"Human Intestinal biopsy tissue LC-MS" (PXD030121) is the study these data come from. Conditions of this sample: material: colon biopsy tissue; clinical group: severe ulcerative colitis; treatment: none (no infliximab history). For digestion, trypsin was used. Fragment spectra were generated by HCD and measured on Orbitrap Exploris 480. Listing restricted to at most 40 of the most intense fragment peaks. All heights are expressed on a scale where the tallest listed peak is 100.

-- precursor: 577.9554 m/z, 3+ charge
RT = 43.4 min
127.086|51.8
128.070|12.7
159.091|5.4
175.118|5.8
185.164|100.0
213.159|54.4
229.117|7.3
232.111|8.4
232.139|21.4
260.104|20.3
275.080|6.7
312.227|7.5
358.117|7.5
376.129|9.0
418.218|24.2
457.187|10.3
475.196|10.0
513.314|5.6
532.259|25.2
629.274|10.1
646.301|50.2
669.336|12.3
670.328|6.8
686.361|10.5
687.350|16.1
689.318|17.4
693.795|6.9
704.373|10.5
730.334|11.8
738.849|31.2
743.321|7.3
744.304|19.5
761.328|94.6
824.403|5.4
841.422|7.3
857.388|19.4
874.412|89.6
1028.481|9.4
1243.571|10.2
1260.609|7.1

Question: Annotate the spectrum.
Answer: {"y1": 175.118, "y2": 232.139, "y3": 418.218, "y4": 532.259, "y5": 646.301, "y6": 761.328, "y7": 874.412, "y10": 1260.609, "b2": 213.159, "b3": 312.227, "b6": 687.350, "y5-NH3": 629.274, "y6-H2O": 743.321, "y6-NH3": 744.304, "y7-NH3": 857.388, "y8-NH3": 1028.481, "y10-NH3": 1243.571, "b6-H2O": 669.336, "b7-NH3": 841.422, "a2": 185.164, "internal-LD": 229.117, "internal-VC[Carbamidomethyl]-CO": 232.111, "internal-VC[Carbamidomethyl]": 260.104, "internal-C[Carbamidomethyl]N": 275.080, "internal-C[Carbamidomethyl]NT-H2O": 358.117, "internal-C[Carbamidomethyl]NT": 376.129, "internal-VC[Carbamidomethyl]NT": 475.196, "immonium W": 159.091}

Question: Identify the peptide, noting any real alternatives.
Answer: VIVC[Carbamidomethyl]NTK[Carbamyl]LDNNWGR
Confidence: high